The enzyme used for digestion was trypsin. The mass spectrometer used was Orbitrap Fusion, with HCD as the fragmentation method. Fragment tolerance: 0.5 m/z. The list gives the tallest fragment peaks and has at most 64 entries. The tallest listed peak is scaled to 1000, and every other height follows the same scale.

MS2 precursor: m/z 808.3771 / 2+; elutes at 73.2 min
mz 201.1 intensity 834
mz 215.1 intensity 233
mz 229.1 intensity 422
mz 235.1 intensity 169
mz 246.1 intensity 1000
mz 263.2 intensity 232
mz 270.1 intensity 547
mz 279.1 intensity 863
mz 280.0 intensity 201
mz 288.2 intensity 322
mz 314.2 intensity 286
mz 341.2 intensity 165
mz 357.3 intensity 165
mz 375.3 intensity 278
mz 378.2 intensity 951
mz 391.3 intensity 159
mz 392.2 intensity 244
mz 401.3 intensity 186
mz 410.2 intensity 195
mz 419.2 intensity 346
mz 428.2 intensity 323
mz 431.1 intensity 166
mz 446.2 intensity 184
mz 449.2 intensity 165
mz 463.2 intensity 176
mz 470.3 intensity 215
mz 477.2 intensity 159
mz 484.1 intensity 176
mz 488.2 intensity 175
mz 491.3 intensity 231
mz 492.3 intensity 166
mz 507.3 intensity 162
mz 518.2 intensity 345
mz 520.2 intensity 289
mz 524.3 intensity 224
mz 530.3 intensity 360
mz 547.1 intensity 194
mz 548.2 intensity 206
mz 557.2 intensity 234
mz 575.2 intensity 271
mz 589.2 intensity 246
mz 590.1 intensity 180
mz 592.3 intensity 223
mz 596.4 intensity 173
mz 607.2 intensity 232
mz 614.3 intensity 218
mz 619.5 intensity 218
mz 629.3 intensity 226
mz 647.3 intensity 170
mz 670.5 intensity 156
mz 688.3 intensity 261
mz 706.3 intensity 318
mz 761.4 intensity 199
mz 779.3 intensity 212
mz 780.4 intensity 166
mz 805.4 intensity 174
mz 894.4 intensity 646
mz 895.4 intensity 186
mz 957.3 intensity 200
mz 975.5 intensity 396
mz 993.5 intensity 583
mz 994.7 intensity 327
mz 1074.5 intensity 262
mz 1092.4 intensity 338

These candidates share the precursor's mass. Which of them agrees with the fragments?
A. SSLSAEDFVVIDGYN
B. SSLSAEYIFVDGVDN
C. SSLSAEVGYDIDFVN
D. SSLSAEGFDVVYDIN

D fits best.

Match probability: 99%
Peak assignments: y2 246.1, b3-18 270.1, b3 288.2, b4-18 357.3, b4 375.3, b5-18 428.2, b5 446.2, y4-17 507.3, y4 524.3, b6-18 557.2, b6 575.2, b7-18 614.3, b8-18 761.4, b8 779.3, b9 894.4, b9 M+1 895.4, b10-18 975.5, b10 993.5, b11-18 1074.5, b11 1092.4